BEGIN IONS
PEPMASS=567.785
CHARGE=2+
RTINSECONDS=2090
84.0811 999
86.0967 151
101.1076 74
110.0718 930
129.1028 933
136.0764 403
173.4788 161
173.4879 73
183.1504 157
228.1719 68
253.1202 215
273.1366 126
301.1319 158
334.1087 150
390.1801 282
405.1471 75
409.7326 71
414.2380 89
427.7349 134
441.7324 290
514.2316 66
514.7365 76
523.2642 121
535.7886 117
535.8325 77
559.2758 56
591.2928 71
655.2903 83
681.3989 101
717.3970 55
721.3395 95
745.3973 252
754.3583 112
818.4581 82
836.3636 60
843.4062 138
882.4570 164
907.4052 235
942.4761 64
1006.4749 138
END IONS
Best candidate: KVADM[Oxidation]ALHYA
Probability correct: 99%
Mods: oxidation on M5
Elemental formula: C50H79N13O15S
Calculated mass: 1133.5539 Da
Intensity explained: 74%
Backbone bonds with an ion: 7 of 9
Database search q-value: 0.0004
Protein: T-complex protein 1 subunit theta (CCT8, P50990)
Residues: 296-305
Taxon: Homo sapiens
Precursor neutral mass: 1133.555 Da
Ions assigned: imm. K-NH3 at 84.0811; imm. L/I at 86.0967; a1+ at 101.1076; imm. H at 110.0718; imm. Y at 136.0764; b2+ at 228.1719; y2+ at 253.1202; int. HY-CO at 273.1366; int. HY at 301.1319; int. ADM[Oxidation] at 334.1087; y3+ at 390.1801; int. ADM[Oxidation]A at 405.1471; b4+ at 414.2380; b8++ at 441.7324; b9++ at 523.2642; prec-CH4SO++ at 535.7886; prec-NH3++ at 559.2758; b7-CH4SO+ at 681.3989; a7+ at 717.3970; y6+ at 721.3395; b7+ at 745.3973; b8-CH4SO+ at 818.4581; y7+ at 836.3636; y8-CH4SO+ at 843.4062; b8+ at 882.4570; y8+ at 907.4052; y9-CH4SO+ at 942.4761; y9+ at 1006.4749

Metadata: Sample organism: Homo sapiens. Sample conditions: run type: fraction series; strain: SK-N-MC expressing HLA-A*02:01; material: cells; health: Ewing sarcoma; treatment: interferon gamma; dose: 100 IU/mL; time: 24 h; extract: HLA class I peptides (bb7.2 immunoprecipitation); fraction: 7. Undigested sample; no protease applied. Which instrument and fragmentation? Orbitrap Fusion and HCD.